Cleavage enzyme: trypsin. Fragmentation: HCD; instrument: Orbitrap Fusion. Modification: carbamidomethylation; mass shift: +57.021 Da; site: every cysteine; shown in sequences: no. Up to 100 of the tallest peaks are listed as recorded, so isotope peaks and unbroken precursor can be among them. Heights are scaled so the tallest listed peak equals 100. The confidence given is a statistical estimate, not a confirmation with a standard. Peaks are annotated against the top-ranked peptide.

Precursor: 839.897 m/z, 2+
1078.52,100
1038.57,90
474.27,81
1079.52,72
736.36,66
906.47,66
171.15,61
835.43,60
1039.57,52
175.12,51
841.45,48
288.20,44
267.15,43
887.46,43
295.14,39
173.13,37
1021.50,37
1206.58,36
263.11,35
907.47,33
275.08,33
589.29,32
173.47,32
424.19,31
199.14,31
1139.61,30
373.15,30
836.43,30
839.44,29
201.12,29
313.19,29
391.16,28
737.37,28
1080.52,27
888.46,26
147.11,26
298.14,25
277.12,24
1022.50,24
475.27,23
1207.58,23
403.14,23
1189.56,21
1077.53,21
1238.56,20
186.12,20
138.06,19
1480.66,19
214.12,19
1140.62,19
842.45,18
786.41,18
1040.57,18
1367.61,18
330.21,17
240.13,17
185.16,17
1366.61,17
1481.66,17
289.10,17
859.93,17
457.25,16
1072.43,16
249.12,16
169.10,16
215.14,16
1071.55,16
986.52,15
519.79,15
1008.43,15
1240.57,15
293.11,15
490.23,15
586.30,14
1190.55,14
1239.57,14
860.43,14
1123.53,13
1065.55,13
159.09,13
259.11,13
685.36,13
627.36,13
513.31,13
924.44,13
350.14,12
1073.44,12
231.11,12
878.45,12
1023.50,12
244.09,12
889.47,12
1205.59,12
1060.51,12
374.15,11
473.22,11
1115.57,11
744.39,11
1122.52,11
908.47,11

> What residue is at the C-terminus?
Residue: arginine (R).

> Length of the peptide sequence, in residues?
A total of 15 residues.

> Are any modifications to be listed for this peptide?
Yes. To be listed: deamidation on N7.

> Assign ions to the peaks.
175.12: y1+ | 288.20: y2+ | 474.27: y4+ | 589.29: y5+ | 736.36: y6+ | 835.43: y7+ | 906.47: y8+ | 1021.50: y9+ | 1078.52: y10+ | 1206.58: y11+ | 1366.61: y12+ | 1480.66: y13+ | 199.14: b2+ | 313.19: b3+ | 473.22: b4+ | 1060.51: y10-H2O+ | 1189.56: y11-NH3+ | 171.15: a2+ | 244.09: int GN(deam)A | 374.15: int VNC | 403.14: int NCQ | 475.27: y4+ iso1 | 737.37: y6+ iso1 | 836.43: y7+ iso1 | 907.47: y8+ iso1 | 908.47: y8+ iso2 | 1022.50: y9+ iso1 | 1023.50: y9+ iso2 | 1079.52: y10+ iso1 | 1080.52: y10+ iso2 | 1190.55: y11-NH3+ iso1 | 1207.58: y11+ iso1 | 1367.61: y12+ iso1 | 1481.66: y13+ iso1

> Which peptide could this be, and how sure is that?
VVNCQGN(deam)AVFDGELR (99%)

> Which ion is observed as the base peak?
Peak at m/z 1078.52, assigned y10+: the last 10 residues (GNAVFDGELR), charge 1+.